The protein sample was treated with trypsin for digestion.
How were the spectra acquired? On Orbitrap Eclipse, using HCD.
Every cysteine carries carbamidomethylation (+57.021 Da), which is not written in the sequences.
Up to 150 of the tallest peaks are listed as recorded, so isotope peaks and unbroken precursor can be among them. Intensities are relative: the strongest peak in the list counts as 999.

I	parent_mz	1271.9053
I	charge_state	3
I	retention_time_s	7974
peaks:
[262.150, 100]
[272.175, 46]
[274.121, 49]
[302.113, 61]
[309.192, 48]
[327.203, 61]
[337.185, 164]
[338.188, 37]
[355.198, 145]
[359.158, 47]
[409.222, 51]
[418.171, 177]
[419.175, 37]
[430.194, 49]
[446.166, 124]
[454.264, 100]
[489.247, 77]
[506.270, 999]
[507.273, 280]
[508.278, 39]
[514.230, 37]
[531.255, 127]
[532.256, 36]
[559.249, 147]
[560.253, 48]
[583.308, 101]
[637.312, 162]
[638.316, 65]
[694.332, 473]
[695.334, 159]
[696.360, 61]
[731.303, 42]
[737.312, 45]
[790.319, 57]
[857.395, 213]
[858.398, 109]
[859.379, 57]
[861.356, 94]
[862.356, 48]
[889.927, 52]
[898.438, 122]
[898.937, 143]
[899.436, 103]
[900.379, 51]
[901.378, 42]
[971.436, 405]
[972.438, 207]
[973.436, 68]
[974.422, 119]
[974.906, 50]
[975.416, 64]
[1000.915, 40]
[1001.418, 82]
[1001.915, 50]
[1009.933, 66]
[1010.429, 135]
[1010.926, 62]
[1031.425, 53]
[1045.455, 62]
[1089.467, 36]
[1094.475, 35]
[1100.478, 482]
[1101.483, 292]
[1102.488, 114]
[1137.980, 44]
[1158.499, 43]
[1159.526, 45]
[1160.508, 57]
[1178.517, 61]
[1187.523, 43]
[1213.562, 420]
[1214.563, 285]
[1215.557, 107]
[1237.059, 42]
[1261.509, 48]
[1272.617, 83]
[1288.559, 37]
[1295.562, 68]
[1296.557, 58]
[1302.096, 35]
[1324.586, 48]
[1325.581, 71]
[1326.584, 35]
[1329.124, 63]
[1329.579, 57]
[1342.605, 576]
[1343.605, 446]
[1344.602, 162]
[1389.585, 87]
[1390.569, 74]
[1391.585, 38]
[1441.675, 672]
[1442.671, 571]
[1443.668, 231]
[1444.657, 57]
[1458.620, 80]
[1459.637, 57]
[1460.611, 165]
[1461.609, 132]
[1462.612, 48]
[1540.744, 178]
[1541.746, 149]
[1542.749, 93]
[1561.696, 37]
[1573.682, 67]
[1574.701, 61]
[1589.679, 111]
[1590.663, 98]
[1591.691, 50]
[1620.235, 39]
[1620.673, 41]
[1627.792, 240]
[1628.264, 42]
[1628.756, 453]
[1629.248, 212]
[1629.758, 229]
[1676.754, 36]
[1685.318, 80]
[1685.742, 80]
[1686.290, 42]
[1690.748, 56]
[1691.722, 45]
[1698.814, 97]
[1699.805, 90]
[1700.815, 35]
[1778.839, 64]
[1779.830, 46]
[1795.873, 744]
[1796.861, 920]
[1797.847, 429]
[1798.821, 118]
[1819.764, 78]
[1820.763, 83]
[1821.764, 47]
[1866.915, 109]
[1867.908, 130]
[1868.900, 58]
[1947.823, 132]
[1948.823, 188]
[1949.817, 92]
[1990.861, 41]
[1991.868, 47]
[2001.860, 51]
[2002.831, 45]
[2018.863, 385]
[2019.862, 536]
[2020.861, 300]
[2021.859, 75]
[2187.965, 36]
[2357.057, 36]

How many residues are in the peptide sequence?
Number of residues: 34.

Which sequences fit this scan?
1. GSDWLGDQDAIHYMTEQAPASVVELENYGMPFSR | 99%

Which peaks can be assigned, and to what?
mz,ion
262.150,y2+
409.222,y3+
506.270,y4+
637.312,y5+
694.332,y6+
857.395,y7+
971.436,y8+
1100.478,y9+
1213.562,y10+
1342.605,y11+
1441.675,y12+
1540.744,y13+
1627.792,y14+
1698.814,y15+
1795.873,y16+
898.438,y16++
1866.915,y17+
1628.264,y29++
446.166,b4+
559.249,b5+
731.303,b7+
1158.499,b11+
1295.562,b12+
1458.620,b13+
1589.679,b14+
1690.748,b15+
1819.764,b16+
1947.823,b17+
974.422,b17++
2018.863,b18+
1009.933,b18++
489.247,y4-NH3+
1324.586,y11-H2O+
1325.581,y11-NH3+
1778.839,y16-NH3+
889.927,y16-NH3++
2001.860,b18-NH3+
1000.915,b18-H2O++
1001.418,b18-NH3++
1178.517,b22-NH3++
418.171,a4+
531.255,a5+
1990.861,a18+
302.113,int. DW
355.198,int. PASV
359.158,int. TEQ
430.194,int. TEQA
454.264,int. PASVV
583.308,int. PASVVE
419.175,a4+ M+1
507.273,y4+ M+1
508.278,y4+ M+2
532.256,a5+ M+1
560.253,b5+ M+1
638.316,y5+ M+1
695.334,y6+ M+1
858.398,y7+ M+1
898.937,y16++ M+1
899.436,y16++ M+2
972.438,y8+ M+1
973.436,y8+ M+2
1001.915,b18-NH3++ M+1
1010.429,b18++ M+1
1010.926,b18++ M+2
1101.483,y9+ M+1
1102.488,y9+ M+2
1214.563,y10+ M+1
1215.557,y10+ M+2
1296.557,b12+ M+1
1326.584,y11-NH3+ M+1
1343.605,y11+ M+1
1344.602,y11+ M+2
1442.671,y12+ M+1
1443.668,y12+ M+2
1541.746,y13+ M+1
1542.749,y13+ M+2
1699.805,y15+ M+1
1700.815,y15+ M+2
1779.830,y16-NH3+ M+1
1796.861,y16+ M+1
1820.763,b16+ M+1
1821.764,b16+ M+2
1867.908,y17+ M+1
1868.900,y17+ M+2
1948.823,b17+ M+1
1949.817,b17+ M+2
1991.868,a18+ M+1
2019.862,b18+ M+1
2020.861,b18+ M+2
2021.859,b18+ M+3

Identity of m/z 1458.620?
The peak at m/z 1458.620 belongs to b13+, i.e. the first 13 residues (GSDWLGDQDAIHY), charge 1+.

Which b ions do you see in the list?
b4, b5, b7, b11, b12, b13, b14, b15, b16, b17 and b18.